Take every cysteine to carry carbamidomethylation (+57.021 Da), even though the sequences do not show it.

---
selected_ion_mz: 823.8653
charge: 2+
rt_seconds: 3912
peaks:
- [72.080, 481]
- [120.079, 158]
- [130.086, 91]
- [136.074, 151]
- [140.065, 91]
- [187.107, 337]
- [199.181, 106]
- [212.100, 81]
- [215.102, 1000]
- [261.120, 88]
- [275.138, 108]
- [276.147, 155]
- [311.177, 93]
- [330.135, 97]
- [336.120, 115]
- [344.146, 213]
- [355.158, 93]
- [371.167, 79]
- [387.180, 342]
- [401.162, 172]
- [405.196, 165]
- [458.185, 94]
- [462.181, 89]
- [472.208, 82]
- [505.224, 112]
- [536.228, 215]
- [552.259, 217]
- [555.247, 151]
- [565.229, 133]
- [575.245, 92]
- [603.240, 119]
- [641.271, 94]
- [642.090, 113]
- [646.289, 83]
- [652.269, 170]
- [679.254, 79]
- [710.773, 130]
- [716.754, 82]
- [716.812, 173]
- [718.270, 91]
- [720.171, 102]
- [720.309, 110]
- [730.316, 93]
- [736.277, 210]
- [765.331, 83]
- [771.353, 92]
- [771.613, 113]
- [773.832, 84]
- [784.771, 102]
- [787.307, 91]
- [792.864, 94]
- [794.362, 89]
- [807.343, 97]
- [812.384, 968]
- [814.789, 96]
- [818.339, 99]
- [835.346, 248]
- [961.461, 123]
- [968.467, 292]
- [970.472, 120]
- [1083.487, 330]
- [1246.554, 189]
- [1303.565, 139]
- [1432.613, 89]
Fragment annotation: [(72.080, "imm(V)"), (120.079, "imm(F)"), (130.086, "y1-NH3+"), (136.074, "imm(Y)"), (187.107, "a2+"), (215.102, "b2+"), (261.120, "int. PY"), (336.120, "int. GYD"), (344.146, "b3+"), (387.180, "y3-H2O+"), (401.162, "b4+"), (405.196, "y3+"), (552.259, "y4+"), (679.254, "b6+"), (716.812, "y12++"), (718.270, "b7-H2O+"), (736.277, "b7+"), (794.362, "y6-H2O+"), (807.343, "a8+"), (812.384, "y6+"), (835.346, "b8+"), (968.467, "y8+"), (1083.487, "y9+"), (1246.554, "y10+"), (1303.565, "y11+"), (1432.613, "y12+")]
Interpretation: DVEGYDGVPYFEEK
Posterior probability: 99%
Formula: C75H103N15O27
Calculated monoisotopic mass: 1645.7148 Da
Mass error: +0.8 ppm
Share of listed intensity explained: 62%
Observed mass: 1645.716 Da
Residues whose order the peaks leave open: D1-V2, P9-Y10, E12-K14

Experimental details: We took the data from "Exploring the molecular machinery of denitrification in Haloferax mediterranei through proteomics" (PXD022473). Source species: Haloferax mediterranei ATCC 33500. Recorded for this sample: strain: R-4 (ATCC 33500); material: membrane fraction (detergent micelles); genotype: wild type; treatment: anaerobic with 50 mM nitrate (denitrifying); time: 6 days anaerobic incubation; medium: 20% salt water with 0.5% yeast extract; extract: Triton X-100 solubilised membrane proteins; method: reversed-phase peptide LC, positive ESI QTOF, Auto MS/MS. Proteolysis: trypsin. The peptide ions were fragmented by CID.